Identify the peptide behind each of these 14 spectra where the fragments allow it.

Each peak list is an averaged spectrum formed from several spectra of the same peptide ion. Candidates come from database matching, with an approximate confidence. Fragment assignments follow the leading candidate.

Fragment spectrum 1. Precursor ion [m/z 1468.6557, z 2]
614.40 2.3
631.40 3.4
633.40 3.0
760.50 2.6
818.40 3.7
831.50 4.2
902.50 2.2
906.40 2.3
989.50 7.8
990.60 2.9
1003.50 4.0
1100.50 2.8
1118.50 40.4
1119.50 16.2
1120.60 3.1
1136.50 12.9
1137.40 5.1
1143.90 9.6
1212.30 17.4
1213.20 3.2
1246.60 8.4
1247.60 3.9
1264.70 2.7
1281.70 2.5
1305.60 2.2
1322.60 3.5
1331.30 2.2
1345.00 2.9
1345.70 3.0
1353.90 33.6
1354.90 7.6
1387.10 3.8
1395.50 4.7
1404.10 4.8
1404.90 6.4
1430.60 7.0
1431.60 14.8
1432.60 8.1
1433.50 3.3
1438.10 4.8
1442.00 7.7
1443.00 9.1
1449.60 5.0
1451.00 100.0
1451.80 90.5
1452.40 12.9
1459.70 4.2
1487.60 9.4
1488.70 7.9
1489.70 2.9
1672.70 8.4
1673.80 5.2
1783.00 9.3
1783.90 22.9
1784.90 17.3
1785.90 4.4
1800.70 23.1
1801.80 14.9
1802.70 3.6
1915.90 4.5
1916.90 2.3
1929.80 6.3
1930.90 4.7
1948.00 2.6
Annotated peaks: {"y6": 631.40, "y7": 760.50, "y8": 831.50, "y9": 902.50, "y10": 989.50, "y11": 1118.50, "y12": 1246.60, "y14": 1430.60, "y15": 1487.60, "y17": 1672.70, "y19": 1915.90, "y23 2+": 1143.90, "y24 2+": 1212.30, "y26 2+": 1353.90, "y27 2+": 1404.10, "b10": 1136.50, "b13": 1449.60, "y6-NH3": 614.40, "y11-H2O": 1100.50, "y18-NH3": 1783.90, "b5-H2O": 633.40, "b7-H2O": 818.40, "b9-H2O": 1003.50, "b13-H2O": 1431.60, "b18-H2O": 1929.80, "y18 or b17-H2O": 1800.70, "precursor-H2O 2+": 1459.70, "y10 isotope": 990.60, "b10 isotope": 1137.40, "y17 isotope": 1673.80, "y18-NH3 isotope": 1784.90, "y19 isotope": 1916.90, "b18-H2O isotope": 1930.90}
Peptide call: ETPWHGQGQDQGQGPSQESAAEQGAVEK
Confidence: secure, 99%

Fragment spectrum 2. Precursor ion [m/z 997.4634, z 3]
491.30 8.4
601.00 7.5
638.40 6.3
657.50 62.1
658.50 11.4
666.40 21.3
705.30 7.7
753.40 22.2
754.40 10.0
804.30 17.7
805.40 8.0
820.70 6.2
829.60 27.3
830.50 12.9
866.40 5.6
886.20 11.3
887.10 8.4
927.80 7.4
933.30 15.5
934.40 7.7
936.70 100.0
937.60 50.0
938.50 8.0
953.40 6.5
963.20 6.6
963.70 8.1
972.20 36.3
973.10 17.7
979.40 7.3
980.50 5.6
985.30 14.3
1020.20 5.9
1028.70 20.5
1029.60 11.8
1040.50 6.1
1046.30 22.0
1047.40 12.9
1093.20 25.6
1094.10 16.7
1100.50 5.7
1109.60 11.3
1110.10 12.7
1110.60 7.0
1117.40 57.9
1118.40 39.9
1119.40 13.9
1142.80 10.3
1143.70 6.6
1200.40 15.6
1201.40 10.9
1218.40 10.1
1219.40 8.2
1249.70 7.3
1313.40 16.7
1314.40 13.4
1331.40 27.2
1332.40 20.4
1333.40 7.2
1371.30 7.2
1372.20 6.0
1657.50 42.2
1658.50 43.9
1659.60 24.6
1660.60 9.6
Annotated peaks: {"y7": 866.40, "y8": 953.40, "y9": 1040.50, "b7": 705.30, "b8": 804.30, "b9": 933.30, "b10": 1046.30, "b11": 1117.40, "b12": 1218.40, "b13 2+": 666.40, "b15 2+": 753.40, "b11-NH3": 1100.50, "b12-H2O or y22 2+": 1200.40, "b8 isotope": 805.40, "b9 isotope": 934.40, "b10 isotope": 1047.40, "b11 isotope": 1118.40, "b12 isotope": 1219.40}
Peptide call: AGQYDGLVELATICALCNDSSLDFNETK
Confidence: secure, 99%

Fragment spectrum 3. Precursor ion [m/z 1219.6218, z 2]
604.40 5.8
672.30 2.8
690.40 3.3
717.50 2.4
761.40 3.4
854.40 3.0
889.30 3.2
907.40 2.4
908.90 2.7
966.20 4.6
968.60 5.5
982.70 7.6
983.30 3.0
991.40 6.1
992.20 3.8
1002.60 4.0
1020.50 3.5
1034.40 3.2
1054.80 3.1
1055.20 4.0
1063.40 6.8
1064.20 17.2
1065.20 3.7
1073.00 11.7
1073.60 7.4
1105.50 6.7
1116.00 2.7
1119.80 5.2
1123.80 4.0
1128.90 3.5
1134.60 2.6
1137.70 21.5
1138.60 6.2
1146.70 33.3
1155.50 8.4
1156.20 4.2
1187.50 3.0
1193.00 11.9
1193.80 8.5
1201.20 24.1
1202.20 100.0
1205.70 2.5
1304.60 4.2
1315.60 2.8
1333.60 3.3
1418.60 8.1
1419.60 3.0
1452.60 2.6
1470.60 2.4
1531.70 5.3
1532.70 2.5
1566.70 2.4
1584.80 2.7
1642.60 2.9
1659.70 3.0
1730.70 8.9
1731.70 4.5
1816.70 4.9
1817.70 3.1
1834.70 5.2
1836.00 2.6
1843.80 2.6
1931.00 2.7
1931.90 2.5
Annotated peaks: {"y4": 604.40, "y5": 717.50, "y6": 854.40, "y7": 968.60, "y8": 1105.50, "y10": 1304.60, "y11": 1418.60, "y12": 1531.70, "y13": 1659.70, "y14": 1730.70, "y15": 1843.80, "y16": 1931.00, "y20 2+": 1155.50, "b9": 907.40, "b10": 1020.50, "b11": 1134.60, "b12": 1205.70, "b13": 1333.60, "b14": 1470.60, "b15": 1584.80, "b17": 1834.70, "b19 2+": 1073.00, "b20 2+": 1146.70, "b7-H2O": 690.40, "b8-H2O": 761.40, "b9-H2O": 889.30, "b10-H2O": 1002.60, "b12-H2O": 1187.50, "b13-H2O": 1315.60, "b14-H2O": 1452.60, "b15-H2O": 1566.70, "b17-H2O": 1816.70, "b19-H2O 2+": 1064.20, "b20-H2O 2+": 1137.70, "y11 isotope": 1419.60, "y12 isotope": 1532.70, "y14 isotope": 1731.70, "y16 isotope": 1931.90}
Peptide call: EALGHSIAQLNAQHNHLFYFK
Confidence: uncertain, 50%
Other contenders: EALGHSIAQLNAQHNHIFYFK, uncertain, 50%
Mass alone cannot separate the I and L versions.

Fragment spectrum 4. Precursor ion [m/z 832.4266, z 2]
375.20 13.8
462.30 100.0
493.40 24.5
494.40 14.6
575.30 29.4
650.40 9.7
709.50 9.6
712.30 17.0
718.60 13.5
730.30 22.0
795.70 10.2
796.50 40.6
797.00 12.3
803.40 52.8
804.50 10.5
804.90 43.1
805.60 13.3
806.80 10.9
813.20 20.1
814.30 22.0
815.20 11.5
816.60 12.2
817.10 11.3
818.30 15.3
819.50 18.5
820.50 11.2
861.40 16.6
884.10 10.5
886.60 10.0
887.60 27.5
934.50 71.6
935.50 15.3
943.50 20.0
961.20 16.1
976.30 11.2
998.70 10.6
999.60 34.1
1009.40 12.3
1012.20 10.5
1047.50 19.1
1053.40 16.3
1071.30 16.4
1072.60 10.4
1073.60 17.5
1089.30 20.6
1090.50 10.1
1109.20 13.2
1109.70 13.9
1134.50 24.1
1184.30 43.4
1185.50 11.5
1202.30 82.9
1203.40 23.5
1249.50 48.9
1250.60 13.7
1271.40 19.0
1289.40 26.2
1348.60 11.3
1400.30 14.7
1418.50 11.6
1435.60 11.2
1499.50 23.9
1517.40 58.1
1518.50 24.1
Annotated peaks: {"y3": 375.20, "y4": 462.30, "y5": 575.30, "y7": 803.40, "y8": 934.50, "y9": 1047.50, "y10": 1134.50, "y11": 1249.50, "y12": 1348.60, "y13": 1435.60, "y13 2+": 718.60, "b7": 730.30, "b8": 861.40, "b9": 976.30, "b10": 1089.30, "b11": 1202.30, "b12": 1289.40, "b13": 1418.50, "b14": 1517.40, "b7-H2O": 712.30, "b10-H2O": 1071.30, "b12-H2O": 1271.40, "b14-H2O": 1499.50, "y7 isotope": 804.50, "y8 isotope": 935.50, "b10 isotope": 1090.50, "b11 isotope": 1203.40, "y11 isotope": 1250.60, "b14 isotope": 1518.50}
Peptide call: DLSVDSLMDILSEVK
Confidence: secure, 99%

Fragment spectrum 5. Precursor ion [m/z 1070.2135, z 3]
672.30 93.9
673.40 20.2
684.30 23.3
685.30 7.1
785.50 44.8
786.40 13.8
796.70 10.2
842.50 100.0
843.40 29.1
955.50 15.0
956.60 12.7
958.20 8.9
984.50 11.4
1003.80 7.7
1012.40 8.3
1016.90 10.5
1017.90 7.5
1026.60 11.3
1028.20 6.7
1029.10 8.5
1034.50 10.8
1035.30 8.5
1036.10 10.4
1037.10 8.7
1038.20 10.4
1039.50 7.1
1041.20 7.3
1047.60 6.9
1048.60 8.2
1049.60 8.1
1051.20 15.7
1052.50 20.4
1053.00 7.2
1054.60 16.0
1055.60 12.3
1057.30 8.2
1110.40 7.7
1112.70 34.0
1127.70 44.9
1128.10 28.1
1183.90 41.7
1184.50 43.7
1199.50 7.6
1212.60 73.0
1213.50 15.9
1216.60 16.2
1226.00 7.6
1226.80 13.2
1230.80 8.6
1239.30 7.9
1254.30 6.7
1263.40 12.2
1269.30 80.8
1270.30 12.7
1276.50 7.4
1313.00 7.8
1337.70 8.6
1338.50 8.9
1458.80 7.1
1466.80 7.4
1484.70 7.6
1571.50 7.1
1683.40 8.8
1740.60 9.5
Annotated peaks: {"y6": 672.30, "y7": 785.50, "y8": 842.50, "y9": 955.50, "y23 2+": 1263.40, "y24 2+": 1313.00, "b7": 684.30, "b21 2+": 1127.70, "b22 2+": 1184.50, "b23 2+": 1212.60, "b24 2+": 1269.30, "y19-H2O 2+": 1041.20, "y23-H2O 2+": 1254.30, "b19-H2O 2+": 1026.60, "y6 isotope": 673.40, "b7 isotope": 685.30, "y7 isotope": 786.40, "y8 isotope": 843.40}
Peptide call: EAGVEVVPETVEVDTWVTEALLGLPEAAER
Confidence: probable, 90%

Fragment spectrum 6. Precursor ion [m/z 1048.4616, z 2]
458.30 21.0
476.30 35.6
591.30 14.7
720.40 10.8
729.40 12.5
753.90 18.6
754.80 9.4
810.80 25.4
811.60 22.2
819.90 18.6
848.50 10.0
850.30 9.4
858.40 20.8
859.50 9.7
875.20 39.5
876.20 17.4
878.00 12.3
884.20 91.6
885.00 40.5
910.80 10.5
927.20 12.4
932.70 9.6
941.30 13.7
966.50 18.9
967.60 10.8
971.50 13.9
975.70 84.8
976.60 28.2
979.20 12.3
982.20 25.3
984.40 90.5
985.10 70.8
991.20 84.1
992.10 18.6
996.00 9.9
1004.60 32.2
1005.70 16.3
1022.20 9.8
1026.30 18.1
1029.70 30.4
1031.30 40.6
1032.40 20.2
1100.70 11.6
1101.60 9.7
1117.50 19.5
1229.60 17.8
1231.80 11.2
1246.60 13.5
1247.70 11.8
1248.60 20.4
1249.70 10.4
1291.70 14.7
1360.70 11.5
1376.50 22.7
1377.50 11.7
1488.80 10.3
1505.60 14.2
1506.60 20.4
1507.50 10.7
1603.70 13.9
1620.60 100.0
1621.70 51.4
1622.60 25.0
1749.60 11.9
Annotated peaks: {"y4": 476.30, "y5": 591.30, "y8": 1004.60, "y9": 1117.50, "y10": 1246.60, "y12": 1506.60, "y12 2+": 753.90, "y14 2+": 884.20, "y15 2+": 941.30, "y16 2+": 991.20, "b7": 850.30, "b8": 979.20, "b11": 1376.50, "b12": 1505.60, "b13": 1620.60, "b13 2+": 810.80, "b14": 1749.60, "b15 2+": 910.80, "y8 isotope": 1005.70, "y10 isotope": 1247.70, "b11 isotope": 1377.50, "y12 isotope": 1507.50, "b13 isotope": 1621.70}
Peptide call: DVDMEMEEIRKEDEAEK
Confidence: secure, 99%

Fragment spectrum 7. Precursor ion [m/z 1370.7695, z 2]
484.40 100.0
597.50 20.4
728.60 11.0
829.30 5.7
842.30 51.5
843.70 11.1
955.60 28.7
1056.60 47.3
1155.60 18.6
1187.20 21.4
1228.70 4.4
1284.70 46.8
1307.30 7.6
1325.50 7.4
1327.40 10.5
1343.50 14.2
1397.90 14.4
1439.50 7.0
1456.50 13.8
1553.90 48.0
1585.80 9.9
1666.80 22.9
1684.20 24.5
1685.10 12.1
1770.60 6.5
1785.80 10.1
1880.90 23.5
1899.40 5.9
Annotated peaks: {"y4": 484.40, "y5": 597.50, "y6": 728.60, "y7": 842.30, "y8": 955.60, "y9": 1056.60, "y10": 1155.60, "y11": 1284.70, "y12": 1397.90, "y14": 1553.90, "b13": 1343.50, "b14": 1456.50, "b15": 1585.80, "b17": 1785.80, "b8-H2O": 829.30, "b13-H2O": 1325.50, "b14-NH3": 1439.50, "b18-H2O": 1880.90, "b16-H2O or y15": 1666.80}
Peptide call: DFASVLDVNLLGVIEVTLNMLPLVR
Confidence: probable, 90%

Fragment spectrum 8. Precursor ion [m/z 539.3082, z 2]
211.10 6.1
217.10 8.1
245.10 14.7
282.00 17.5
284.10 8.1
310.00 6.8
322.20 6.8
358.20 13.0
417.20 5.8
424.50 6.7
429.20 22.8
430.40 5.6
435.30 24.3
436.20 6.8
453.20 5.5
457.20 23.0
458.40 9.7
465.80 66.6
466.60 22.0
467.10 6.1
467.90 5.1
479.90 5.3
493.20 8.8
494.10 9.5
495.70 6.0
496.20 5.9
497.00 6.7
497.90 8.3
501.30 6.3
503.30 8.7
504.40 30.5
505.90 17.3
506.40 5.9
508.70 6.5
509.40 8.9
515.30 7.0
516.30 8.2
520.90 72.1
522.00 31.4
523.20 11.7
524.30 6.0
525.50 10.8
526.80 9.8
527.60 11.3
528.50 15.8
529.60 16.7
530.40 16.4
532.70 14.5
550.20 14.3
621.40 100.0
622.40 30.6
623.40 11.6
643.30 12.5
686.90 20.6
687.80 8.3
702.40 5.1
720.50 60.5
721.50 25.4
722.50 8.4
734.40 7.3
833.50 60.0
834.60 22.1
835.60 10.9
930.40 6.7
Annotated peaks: {"y2": 322.20, "y3": 435.30, "y4": 550.20, "y5": 621.40, "y6": 720.50, "y7": 833.50, "y8": 930.40, "y8 2+": 465.80, "b2": 245.10, "b3": 358.20, "b4": 457.20, "b5": 528.50, "b6": 643.30, "y6-H2O": 702.40, "a2": 217.10, "y3 isotope": 436.20, "b4 isotope": 458.40, "y5 isotope": 622.40, "y6 isotope": 721.50, "y7 isotope": 834.60}
Peptide call: FPLVADLFR
Confidence: secure, 99%

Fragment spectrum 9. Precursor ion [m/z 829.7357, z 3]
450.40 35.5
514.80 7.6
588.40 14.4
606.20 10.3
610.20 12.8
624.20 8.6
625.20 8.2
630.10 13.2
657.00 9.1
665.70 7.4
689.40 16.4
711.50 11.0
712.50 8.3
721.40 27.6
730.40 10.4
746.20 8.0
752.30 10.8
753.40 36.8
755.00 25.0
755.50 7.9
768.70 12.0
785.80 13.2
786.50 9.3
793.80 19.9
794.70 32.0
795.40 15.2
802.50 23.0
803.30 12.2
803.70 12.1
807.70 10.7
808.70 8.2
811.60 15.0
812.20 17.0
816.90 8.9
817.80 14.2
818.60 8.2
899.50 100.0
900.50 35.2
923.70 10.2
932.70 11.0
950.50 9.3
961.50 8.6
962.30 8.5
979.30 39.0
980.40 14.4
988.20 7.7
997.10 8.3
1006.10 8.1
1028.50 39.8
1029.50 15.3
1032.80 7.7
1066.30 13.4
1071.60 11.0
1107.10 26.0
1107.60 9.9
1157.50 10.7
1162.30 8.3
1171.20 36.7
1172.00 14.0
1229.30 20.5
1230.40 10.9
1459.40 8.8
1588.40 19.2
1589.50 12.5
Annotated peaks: {"y6": 588.40, "y7": 689.40, "y8": 802.50, "y9": 899.50, "y9 2+": 450.40, "y10": 1028.50, "y10 2+": 514.80, "y11": 1157.50, "y12 2+": 630.10, "y13 2+": 711.50, "y14 2+": 755.00, "y15 2+": 811.60, "y17 2+": 932.70, "y18 2+": 997.10, "y19 2+": 1032.80, "b5": 624.20, "b6": 752.30, "b8": 979.30, "b9": 1066.30, "b10": 1229.30, "b11 2+": 665.70, "b12": 1459.40, "b12 2+": 730.40, "b13 2+": 794.70, "b16 2+": 950.50, "b18 2+": 1071.60, "b19 2+": 1107.10, "b21 2+": 1171.20, "y18-H2O 2+": 988.20, "b5-H2O": 606.20, "b12-H2O 2+": 721.40, "b13-H2O 2+": 785.80, "b17-H2O 2+": 1006.10, "y9 isotope": 900.50, "b8 isotope": 980.40, "y10 isotope": 1029.50, "b10 isotope": 1230.40}
Peptide call: EFFAEQNLSYTEEPLTEIAGAK
Confidence: secure, 99%

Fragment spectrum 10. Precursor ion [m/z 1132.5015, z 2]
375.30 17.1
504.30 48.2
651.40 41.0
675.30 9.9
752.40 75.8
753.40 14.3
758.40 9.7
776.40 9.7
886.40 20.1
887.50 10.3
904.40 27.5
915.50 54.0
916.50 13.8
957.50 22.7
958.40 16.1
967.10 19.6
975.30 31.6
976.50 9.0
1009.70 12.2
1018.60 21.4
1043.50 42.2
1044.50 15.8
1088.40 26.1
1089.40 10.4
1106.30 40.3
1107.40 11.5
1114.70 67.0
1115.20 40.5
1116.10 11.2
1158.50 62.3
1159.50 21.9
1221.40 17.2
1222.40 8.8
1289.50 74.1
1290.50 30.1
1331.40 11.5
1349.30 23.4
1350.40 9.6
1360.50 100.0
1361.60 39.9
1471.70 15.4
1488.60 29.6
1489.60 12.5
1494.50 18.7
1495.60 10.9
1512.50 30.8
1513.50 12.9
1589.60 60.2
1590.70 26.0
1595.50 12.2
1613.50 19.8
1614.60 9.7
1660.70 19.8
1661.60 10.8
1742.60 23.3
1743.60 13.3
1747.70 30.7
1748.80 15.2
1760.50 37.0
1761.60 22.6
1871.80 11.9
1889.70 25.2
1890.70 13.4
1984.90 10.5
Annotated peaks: {"y3": 375.30, "y4": 504.30, "y5": 651.40, "y6": 752.40, "y7": 915.50, "y8": 1043.50, "y9": 1158.50, "y10": 1289.50, "y11": 1360.50, "y12": 1488.60, "y13": 1589.60, "y14": 1660.70, "y15": 1747.70, "y17 2+": 967.10, "y18 2+": 1018.60, "b7": 675.30, "b8": 776.40, "b9": 904.40, "b10": 975.30, "b11": 1106.30, "b12": 1221.40, "b13": 1349.30, "b14": 1512.50, "b15": 1613.50, "b16": 1760.50, "b17": 1889.70, "b8-H2O": 758.40, "b9-H2O": 886.40, "b11-H2O": 1088.40, "b13-H2O": 1331.40, "b14-H2O": 1494.50, "b15-H2O": 1595.50, "b16-H2O": 1742.60, "b17-H2O": 1871.80, "b18-H2O": 1984.90, "y6 isotope": 753.40, "b9-H2O isotope": 887.50, "y7 isotope": 916.50, "y8 isotope": 1044.50, "b11 isotope": 1107.40, "y9 isotope": 1159.50, "b12 isotope": 1222.40, "y10 isotope": 1290.50, "b13 isotope": 1350.40, "y11 isotope": 1361.60, "y12 isotope": 1489.60, "b14 isotope": 1513.50, "y13 isotope": 1590.70, "b15 isotope": 1614.60, "y14 isotope": 1661.60, "y15 isotope": 1748.80, "b16 isotope": 1761.60, "b17 isotope": 1890.70}
Peptide call: DLCGQSATQAMDQYTFELSR
Confidence: secure, 99%

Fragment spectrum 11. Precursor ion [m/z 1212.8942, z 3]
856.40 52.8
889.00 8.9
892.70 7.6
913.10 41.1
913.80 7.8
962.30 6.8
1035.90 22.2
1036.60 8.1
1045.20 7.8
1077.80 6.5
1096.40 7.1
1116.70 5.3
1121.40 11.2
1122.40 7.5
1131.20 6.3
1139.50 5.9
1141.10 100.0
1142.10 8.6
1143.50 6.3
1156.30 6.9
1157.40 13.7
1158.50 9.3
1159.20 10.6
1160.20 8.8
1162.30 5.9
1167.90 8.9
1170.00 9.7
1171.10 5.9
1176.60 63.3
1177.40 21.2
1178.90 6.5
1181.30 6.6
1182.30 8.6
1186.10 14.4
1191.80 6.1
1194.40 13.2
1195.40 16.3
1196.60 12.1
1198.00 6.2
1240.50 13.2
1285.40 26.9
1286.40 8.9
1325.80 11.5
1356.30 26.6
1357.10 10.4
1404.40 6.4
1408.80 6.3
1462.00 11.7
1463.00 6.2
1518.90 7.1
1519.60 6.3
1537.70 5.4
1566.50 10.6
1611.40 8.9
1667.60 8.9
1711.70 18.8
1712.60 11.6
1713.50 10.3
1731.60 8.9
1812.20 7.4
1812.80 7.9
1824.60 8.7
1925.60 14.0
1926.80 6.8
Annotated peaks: {"y10": 1181.30, "y15 2+": 856.40, "y16": 1824.60, "y16 2+": 913.10, "y17 2+": 962.30, "y18 2+": 1035.90, "y20 2+": 1141.10, "y21 2+": 1176.60, "y23 2+": 1240.50, "y25 2+": 1325.80, "y27 2+": 1404.40, "y28 2+": 1462.00, "b12": 1157.40, "b14": 1285.40, "b15": 1356.30, "b17": 1566.50, "b19": 1812.80, "b20": 1925.60, "b33 2+": 1667.60, "b34 2+": 1731.60, "b12 isotope": 1158.50, "b14 isotope": 1286.40}
Peptide call: DETAALLDSAGLGAAPLFVLPADC[Carbamidomethyl]SSSDGC[Carbamidomethyl]EELER
Confidence: probable, 90%

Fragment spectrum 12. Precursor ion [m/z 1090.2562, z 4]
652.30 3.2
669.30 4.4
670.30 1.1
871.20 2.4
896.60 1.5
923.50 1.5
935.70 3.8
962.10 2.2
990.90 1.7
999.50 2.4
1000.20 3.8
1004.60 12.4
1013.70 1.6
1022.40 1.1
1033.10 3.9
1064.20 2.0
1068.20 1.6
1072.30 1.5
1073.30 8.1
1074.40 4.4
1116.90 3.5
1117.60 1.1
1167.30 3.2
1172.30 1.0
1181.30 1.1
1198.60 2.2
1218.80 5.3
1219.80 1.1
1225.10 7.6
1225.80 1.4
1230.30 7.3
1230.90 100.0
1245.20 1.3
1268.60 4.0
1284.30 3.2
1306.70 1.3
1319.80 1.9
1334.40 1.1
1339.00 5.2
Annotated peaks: {"y15 2+": 871.20, "y16 2+": 935.70, "y17 2+": 999.50, "y18 2+": 1073.30, "y20 2+": 1167.30, "y21 2+": 1218.80, "y22 2+": 1284.30, "y32 3+": 1230.90, "b6": 669.30, "b17 2+": 962.10, "b6-NH3": 652.30, "b18-H2O 2+": 1004.60, "b6 isotope": 670.30}
Peptide call: DDNPNLPPFQRPEAEAMCTSFQENPTSFLGHYLHEVAR
Confidence: probable, 90%

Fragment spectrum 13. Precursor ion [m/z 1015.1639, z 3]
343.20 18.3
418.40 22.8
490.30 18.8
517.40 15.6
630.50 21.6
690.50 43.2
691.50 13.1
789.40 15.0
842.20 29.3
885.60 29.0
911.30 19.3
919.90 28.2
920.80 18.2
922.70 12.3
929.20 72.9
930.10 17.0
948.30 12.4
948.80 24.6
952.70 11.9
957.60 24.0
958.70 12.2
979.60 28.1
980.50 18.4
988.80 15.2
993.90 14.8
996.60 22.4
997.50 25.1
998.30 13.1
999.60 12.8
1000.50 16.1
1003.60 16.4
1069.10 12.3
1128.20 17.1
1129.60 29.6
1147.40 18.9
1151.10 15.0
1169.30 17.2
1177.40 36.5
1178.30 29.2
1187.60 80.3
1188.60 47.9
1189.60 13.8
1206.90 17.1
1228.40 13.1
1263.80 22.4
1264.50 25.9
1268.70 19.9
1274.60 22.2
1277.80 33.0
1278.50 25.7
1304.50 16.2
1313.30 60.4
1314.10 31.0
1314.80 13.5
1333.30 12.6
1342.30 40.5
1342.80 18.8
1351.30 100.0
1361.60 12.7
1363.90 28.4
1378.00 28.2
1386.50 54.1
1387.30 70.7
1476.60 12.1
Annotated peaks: {"y3": 343.20, "y4": 490.30, "y6": 690.50, "y7": 789.40, "y10": 1187.60, "y11": 1274.60, "y12": 1361.60, "y13": 1476.60, "y27 3+": 922.70, "b17 2+": 842.20, "b18 2+": 885.60, "b19 2+": 929.20, "b22 2+": 1128.20, "b23 2+": 1177.40, "b25 2+": 1277.80, "b26 2+": 1351.30, "b27 2+": 1386.50, "y8-H2O": 957.60, "b19-H2O 2+": 919.90, "b25-H2O 2+": 1268.70, "b26-H2O 2+": 1342.30, "y6 isotope": 691.50, "y8-H2O isotope": 958.70, "y10 isotope": 1188.60}
Peptide call: FMPGAHVFPGGVLDAADSSPDWVSLFAPR
Confidence: probable, 90%

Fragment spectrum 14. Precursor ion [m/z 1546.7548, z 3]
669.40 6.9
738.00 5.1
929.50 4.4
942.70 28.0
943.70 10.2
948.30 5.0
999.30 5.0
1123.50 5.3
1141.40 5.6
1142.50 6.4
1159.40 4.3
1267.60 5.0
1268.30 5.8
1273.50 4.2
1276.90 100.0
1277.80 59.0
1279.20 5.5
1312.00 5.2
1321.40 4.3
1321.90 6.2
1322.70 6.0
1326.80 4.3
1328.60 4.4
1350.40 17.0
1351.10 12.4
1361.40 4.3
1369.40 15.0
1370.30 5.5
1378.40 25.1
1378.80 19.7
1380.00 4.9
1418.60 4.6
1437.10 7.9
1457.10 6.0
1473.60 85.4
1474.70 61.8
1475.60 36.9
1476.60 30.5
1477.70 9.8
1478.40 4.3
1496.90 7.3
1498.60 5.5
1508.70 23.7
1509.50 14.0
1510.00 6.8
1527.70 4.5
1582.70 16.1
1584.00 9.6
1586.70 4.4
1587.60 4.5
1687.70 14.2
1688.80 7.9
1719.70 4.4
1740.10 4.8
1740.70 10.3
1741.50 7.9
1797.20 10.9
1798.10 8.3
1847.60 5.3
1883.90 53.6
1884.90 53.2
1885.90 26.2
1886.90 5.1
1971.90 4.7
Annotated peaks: {"y9": 1142.50, "y12": 1473.60, "y13": 1586.70, "y16": 1883.90, "y16 2+": 942.70, "y22 2+": 1276.90, "y27 2+": 1582.70, "y31 2+": 1740.70, "y32 2+": 1797.20, "y37 3+": 1350.40, "y42 3+": 1508.70, "b12": 1159.40, "b14": 1273.50, "b27 2+": 1378.40, "y22-H2O 2+": 1267.60, "b27-H2O 2+": 1369.40, "y14 or b18": 1687.70, "y12 isotope": 1474.70, "y13 isotope": 1587.60, "y16 isotope": 1884.90}
Peptide call: DSEGSDGGELVLGGSDPDHYVPPLTFIPVTIPAYWQVHMQSVK
Confidence: probable, 90%

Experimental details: Species: Rattus norvegicus. Method used for fragmentation: CID. Fragment tolerance: 0.5 m/z.